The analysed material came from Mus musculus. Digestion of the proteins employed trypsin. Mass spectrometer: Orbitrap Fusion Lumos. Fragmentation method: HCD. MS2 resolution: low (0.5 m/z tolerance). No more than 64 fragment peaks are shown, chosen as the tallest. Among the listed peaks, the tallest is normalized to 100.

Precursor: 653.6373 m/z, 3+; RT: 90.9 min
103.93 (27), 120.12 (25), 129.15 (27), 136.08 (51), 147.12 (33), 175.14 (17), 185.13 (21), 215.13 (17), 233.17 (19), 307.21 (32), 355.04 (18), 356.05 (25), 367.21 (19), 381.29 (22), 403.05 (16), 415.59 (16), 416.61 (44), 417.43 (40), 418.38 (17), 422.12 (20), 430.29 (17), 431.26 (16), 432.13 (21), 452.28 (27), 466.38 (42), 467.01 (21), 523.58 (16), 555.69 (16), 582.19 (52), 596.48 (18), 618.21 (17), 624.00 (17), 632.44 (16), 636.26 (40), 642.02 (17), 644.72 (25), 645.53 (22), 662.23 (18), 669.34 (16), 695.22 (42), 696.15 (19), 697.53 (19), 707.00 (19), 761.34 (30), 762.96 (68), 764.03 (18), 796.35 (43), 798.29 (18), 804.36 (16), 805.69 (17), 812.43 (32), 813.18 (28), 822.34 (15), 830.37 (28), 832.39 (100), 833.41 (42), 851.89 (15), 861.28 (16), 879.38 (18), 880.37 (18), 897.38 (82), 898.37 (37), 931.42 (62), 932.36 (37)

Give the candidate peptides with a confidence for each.
TC[Carbamidomethyl]RPFVAVMTTLC[Carbamidomethyl]DC[Carbamidomethyl]K
Confidence in the match: very high
Could also be: none

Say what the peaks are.
147.12 is y1 +K, 307.21 is y2 +C[Carbamidomethyl], 422.12 is y3 +D, 582.19 is y4 +C[Carbamidomethyl], 695.22 is y5 +L, 796.35 is y6 +T, 897.38 is y7 +T, 662.23 is b5, 761.34 is b6 +V, 381.29 is b6^2, 832.39 is b7 +A, 416.61 is b7^2, 931.42 is b8 +V, 466.38 is b8^2, 879.38 is y7-H2O, 103.93 is immonium M, 120.12 is immonium F, 696.15 is y5 M+1, 833.41 is b7 M+1, 898.37 is y7 M+1, 932.36 is b8 M+1